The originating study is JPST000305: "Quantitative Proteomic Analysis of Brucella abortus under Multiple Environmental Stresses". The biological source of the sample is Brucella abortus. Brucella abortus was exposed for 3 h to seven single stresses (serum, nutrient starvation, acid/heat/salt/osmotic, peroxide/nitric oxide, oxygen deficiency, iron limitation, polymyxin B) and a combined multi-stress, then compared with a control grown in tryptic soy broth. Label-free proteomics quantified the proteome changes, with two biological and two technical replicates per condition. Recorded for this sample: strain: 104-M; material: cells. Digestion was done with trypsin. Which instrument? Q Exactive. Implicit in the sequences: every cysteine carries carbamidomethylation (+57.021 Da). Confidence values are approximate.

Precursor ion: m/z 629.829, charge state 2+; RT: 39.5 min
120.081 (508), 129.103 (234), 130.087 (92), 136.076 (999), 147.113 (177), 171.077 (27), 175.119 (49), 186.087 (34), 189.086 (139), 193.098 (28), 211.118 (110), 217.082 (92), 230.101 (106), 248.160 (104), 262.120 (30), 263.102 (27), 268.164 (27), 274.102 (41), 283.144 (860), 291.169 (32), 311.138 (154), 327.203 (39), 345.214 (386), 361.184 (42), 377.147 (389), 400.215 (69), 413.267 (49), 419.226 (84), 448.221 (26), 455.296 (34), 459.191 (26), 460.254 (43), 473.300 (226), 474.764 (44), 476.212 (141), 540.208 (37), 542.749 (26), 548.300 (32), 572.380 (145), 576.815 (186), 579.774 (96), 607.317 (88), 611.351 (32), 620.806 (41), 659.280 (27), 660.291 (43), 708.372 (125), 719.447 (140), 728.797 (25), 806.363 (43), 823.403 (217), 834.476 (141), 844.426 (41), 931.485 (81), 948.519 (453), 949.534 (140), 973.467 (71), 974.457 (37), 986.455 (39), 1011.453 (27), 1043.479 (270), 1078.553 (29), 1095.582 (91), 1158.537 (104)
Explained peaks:
mz,ion
120.081,imm F
129.103,y1-H2O
130.087,y1-NH3
136.076,imm Y
147.113,y1
248.160,y2
262.120,int FN
263.102,int DF
283.144,a2
311.138,b2
327.203,y3-H2O
345.214,y3
377.147,int FND
455.296,y4-H2O
473.300,y4
474.764,y8^2
476.212,int NDFV
540.208,b4
548.300,y9^2
572.380,y5
719.447,y6
834.476,y7
931.485,y8-NH3
948.519,y8
1078.553,y9-NH3
1095.582,y9
Sequence: YFNDFVKPTK (confidence 99%)
Modified residues: none
Chemical formula: C61H87N13O16
Explained intensity: 67%
Protein match: Lysine--tRNA ligase (lysS, Q578R8)
Residues: 436-445
Protein's organism: Brucella abortus